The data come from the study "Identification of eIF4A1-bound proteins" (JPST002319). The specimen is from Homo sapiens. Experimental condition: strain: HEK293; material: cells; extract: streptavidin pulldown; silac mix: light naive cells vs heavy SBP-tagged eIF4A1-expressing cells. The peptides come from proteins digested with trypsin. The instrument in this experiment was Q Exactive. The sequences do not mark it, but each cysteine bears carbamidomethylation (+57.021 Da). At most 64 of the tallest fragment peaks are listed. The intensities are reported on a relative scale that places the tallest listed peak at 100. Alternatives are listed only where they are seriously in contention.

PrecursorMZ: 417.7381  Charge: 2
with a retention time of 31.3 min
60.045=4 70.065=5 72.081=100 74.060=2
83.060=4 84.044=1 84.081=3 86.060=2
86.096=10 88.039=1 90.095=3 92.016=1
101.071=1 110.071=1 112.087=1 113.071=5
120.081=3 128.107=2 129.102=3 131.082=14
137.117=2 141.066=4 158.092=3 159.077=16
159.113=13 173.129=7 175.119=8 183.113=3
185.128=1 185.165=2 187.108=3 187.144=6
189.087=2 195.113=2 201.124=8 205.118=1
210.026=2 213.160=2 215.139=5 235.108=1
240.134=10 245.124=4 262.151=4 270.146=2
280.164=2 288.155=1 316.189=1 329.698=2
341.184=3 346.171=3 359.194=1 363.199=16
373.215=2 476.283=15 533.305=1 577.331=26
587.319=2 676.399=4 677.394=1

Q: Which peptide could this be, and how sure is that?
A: ASVTITSR, probability 99%

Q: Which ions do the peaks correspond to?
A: 175.119 = y1; 262.151 = y2; 363.199 = y3; 476.283 = y4; 577.331 = y5; 676.399 = y6; 159.077 = b2; 359.194 = b4; 158.092 = y1-17; 245.124 = y2-17; 346.171 = y3-17; 280.164 = y5-18(2+); 329.698 = y6-18(2+); 373.215 = y7-18(2+); 141.066 = b2-18; 240.134 = b3-18; 341.184 = b4-18; 131.082 = a2; 159.113 = internal SV-28; 173.129 = internal VT-28; 183.113 = internal VT-18; 187.108 = internal SV; 187.144 = internal TI-28; 189.087 = internal TS; 201.124 = internal VT; 215.139 = internal TI; 270.146 = internal SVT-18; 288.155 = internal SVT; 316.189 = internal TIT; 60.045 = immonium S; 72.081 = immonium V; 74.060 = immonium T; 86.096 = immonium L/I; 112.087 = immonium R-17

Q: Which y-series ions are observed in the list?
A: y1, y2, y3, y4, y5 and y6.

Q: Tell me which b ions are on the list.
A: b2 and b4.

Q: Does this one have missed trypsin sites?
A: No missed sites.